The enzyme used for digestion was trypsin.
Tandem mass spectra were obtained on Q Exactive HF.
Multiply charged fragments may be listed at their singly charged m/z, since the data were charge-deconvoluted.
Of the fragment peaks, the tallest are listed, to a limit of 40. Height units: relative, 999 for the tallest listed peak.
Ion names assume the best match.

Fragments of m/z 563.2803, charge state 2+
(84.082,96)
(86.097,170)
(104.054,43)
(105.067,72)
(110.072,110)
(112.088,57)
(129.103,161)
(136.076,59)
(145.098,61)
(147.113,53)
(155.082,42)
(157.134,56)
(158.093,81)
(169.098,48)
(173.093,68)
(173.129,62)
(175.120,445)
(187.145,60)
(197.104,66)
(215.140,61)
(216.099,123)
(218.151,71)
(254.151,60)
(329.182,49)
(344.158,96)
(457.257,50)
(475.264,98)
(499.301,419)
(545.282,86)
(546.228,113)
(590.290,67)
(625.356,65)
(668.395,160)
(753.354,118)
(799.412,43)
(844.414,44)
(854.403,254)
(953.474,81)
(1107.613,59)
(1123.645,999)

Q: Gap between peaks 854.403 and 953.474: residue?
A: Gap of 99.071 observed, consistent with residue mass 99.068 for valine (V).

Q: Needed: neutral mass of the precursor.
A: (m/z − 1.00728) × 2 = 1124.546 Da.

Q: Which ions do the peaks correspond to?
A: 175.120 [y(1)+ +R], 475.264 [y(4)+ +QAT], 590.290 [y(5)+ +D], 753.354 [y(6)+ +Y], 854.403 [y(7)+ +T], 953.474 [y(8)+ +V], 173.093 [b(2)+ +AT], 158.093 [y(1)-NH3+], 457.257 [y(4)-H2O+], 155.082 [b(2)-H2O+], 254.151 [b(3)-H2O+], 145.098 [a(2)+], 112.088 [imm(R-NH3)], 136.076 [imm(Y)]

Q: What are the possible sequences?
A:
1. ATVTYDQATR: high, 99%